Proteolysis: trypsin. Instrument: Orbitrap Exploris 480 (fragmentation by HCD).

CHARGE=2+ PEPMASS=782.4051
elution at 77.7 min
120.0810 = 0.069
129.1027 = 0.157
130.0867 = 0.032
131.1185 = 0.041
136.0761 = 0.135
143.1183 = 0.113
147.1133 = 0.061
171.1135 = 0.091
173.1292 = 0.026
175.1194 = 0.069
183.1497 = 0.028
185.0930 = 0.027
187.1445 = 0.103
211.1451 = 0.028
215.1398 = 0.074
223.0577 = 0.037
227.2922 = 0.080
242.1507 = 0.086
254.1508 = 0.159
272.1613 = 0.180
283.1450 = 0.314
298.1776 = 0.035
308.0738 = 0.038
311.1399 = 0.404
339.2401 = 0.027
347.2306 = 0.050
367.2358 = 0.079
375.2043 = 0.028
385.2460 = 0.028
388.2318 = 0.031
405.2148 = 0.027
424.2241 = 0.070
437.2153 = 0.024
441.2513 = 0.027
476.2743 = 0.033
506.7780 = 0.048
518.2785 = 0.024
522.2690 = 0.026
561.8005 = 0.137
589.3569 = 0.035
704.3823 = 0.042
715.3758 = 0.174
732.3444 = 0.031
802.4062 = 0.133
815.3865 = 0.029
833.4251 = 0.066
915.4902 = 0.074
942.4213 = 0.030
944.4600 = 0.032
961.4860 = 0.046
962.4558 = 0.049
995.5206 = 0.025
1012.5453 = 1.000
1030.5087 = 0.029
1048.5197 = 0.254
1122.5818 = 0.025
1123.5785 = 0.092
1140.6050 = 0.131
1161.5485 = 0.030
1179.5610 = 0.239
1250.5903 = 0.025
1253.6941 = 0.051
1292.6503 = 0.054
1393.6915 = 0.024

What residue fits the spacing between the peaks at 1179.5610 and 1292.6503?
A difference of 113.0893 is observed; it matches leucine or isoleucine (L/I), residue mass 113.0841.

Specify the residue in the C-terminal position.
Lysine (K)

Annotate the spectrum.
129.1027 (y1-H2O) | 130.0867 (y1-NH3) | 143.1183 (a2) | 147.1133 (y1) | 171.1135 (b2) | 254.1508 (b3-H2O) | 272.1613 (b3) | 347.2306 (y3) | 367.2358 (b4-H2O) | 385.2460 (b4) | 476.2743 (y4) | 589.3569 (y5) | 704.3823 (y6) | 833.4251 (y7) | 944.4600 (y8-NH3) | 961.4860 (y8) | 1030.5087 (y9-H2O) | 1048.5197 (y9) | 1161.5485 (y10-H2O) | 1179.5610 (y10) | 1292.6503 (y11) | 1393.6915 (y12)

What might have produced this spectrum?
  GITLMSQEDLETVK (90%)